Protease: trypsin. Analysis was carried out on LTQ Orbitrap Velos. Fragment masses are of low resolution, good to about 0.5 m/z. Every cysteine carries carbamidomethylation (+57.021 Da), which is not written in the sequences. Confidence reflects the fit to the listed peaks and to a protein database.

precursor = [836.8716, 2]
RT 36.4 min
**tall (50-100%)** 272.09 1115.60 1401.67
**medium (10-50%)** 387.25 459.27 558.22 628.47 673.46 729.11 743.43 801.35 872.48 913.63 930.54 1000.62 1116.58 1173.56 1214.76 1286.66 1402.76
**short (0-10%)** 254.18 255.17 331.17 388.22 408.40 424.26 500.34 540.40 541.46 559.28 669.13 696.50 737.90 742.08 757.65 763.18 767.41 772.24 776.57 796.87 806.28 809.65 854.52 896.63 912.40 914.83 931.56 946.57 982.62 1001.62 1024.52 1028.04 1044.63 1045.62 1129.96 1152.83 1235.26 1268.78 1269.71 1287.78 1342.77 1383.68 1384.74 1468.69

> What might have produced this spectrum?
DTNQVDQEDQLDPR
Posterior probability: 99%

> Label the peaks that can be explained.
254.18  y2-H2O
255.17  y2-NH3
272.09  y2
331.17  b3
387.25  y3
459.27  b4
500.34  y4
540.40  b5-H2O
558.22  b5 or y9^2
628.47  y5
673.46  b6
729.11  y12^2
743.43  y6
801.35  b7
854.52  y7-H2O
872.48  y7
912.40  b8-H2O
930.54  b8
931.56  b8 13C
982.62  y8-H2O
1000.62  y8
1001.62  y8 13C
1045.62  b9
1115.60  y9
1116.58  y9 13C
1173.56  b10
1214.76  y10
1268.78  b11-H2O
1269.71  b11-NH3
1286.66  b11
1287.78  b11 13C
1342.77  y11
1383.68  b12-H2O
1384.74  b12-NH3
1401.67  b12
1402.76  b12 13C

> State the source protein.
Uncharacterized protein (PROC, A0AC11ET15), residues 221 to 234.

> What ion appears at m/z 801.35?
It is b7 at m/z 801.35: the first 7 residues (DTNQVDQ), charge 1+.